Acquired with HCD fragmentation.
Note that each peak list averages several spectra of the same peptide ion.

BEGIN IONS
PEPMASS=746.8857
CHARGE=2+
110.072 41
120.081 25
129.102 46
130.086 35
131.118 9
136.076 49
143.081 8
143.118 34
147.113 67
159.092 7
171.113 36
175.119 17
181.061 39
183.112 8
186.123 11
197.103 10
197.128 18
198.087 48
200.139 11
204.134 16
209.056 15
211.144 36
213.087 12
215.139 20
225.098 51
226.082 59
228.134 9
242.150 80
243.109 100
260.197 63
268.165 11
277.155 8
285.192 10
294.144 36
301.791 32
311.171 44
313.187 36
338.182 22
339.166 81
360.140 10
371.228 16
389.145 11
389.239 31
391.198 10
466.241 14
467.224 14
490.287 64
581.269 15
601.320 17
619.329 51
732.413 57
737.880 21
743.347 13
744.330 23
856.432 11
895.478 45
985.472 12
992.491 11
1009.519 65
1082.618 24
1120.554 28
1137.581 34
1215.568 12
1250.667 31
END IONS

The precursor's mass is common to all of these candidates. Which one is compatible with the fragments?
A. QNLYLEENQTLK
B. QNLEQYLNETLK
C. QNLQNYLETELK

Best fit: C

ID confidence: 0.99
Matched peaks: 147.113 y1 | 260.197 y2 | 389.239 y3 | 490.287 y4 | 619.329 y5 | 732.413 y6 | 895.478 y7 | 1009.519 y8 | 1137.581 y9 | 1250.667 y10 | 243.109 b2 | 129.102 y1-H2O | 130.086 y1-NH3 | 371.228 y3-H2O | 601.320 y5-H2O | 992.491 y8-NH3 | 1120.554 y9-NH3 | 225.098 b2-H2O | 226.082 b2-NH3 | 338.182 b3-H2O | 339.166 b3-NH3 | 466.241 b4-H2O | 467.224 b4-NH3 | 581.269 b5-NH3 | 743.347 b6-H2O | 744.330 b6-NH3 | 856.432 b7-H2O | 985.472 b8-H2O | 1215.568 b10-H2O | 737.880 parent-H2O++ | 200.139 internal NL-CO | 228.134 internal NL | 242.150 internal LQ | 277.155 internal YL | 360.140 internal ETE | 391.198 internal NYL | 136.076 imm Y